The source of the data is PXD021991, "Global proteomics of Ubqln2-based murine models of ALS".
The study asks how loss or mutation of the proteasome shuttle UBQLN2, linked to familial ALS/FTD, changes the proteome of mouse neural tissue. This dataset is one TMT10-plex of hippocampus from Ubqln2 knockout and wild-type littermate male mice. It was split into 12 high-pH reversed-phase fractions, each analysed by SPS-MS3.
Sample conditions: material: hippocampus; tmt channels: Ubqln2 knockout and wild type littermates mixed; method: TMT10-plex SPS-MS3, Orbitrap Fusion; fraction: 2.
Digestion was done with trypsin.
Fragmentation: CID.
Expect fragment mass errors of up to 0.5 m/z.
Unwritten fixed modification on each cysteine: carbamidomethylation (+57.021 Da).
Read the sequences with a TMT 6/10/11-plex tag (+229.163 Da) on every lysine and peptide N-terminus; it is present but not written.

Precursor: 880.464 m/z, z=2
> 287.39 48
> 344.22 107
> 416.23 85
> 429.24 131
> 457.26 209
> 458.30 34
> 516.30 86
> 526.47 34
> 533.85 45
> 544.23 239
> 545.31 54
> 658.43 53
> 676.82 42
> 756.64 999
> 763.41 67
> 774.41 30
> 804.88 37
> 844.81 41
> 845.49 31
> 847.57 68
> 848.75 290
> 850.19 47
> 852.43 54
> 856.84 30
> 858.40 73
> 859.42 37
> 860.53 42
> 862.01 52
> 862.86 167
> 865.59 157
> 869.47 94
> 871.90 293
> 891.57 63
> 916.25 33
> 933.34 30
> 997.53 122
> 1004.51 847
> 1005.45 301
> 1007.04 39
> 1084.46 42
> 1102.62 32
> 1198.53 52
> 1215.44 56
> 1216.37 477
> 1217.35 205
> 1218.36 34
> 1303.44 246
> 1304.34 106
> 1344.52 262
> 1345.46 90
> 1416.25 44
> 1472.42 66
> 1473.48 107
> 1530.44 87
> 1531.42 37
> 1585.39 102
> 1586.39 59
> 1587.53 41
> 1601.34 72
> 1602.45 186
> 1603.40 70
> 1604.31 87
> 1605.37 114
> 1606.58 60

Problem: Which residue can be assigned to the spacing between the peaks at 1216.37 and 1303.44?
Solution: A gap of 87.07 fits serine (S), residue mass 87.03.

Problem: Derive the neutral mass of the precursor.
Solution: By the relation M = (m/z − 1.00728) × 2, M is 1758.913 Da.

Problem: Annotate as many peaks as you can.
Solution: [(416.23, "y3 +QIR"), (763.41, "y6 +SME"), (891.57, "y7 +Q"), (1004.51, "y8 +L"), (1216.37, "y10 +PD"), (1303.44, "y11 +S"), (1473.48, "y13 +GL"), (344.22, "b2 +GG"), (457.26, "b3 +L"), (544.23, "b4 +S"), (756.64, "b6 +PD"), (869.47, "b7 +L"), (997.53, "b8 +Q"), (1084.46, "b9 +S"), (1215.44, "b10 +M"), (1344.52, "b11 +E"), (429.24, "a3"), (516.30, "a4"), (458.30, "b3 13C"), (1005.45, "y8 13C"), (1217.35, "y10 13C"), (1304.34, "y11 13C"), (1345.46, "b11 13C")]

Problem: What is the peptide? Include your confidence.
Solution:
- GGLSPDLQSMEQIR (99%)

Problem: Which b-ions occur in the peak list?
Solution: b2, b3, b4, b6, b7, b8, b9, b10 and b11.

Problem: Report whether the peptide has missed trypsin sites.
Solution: None present.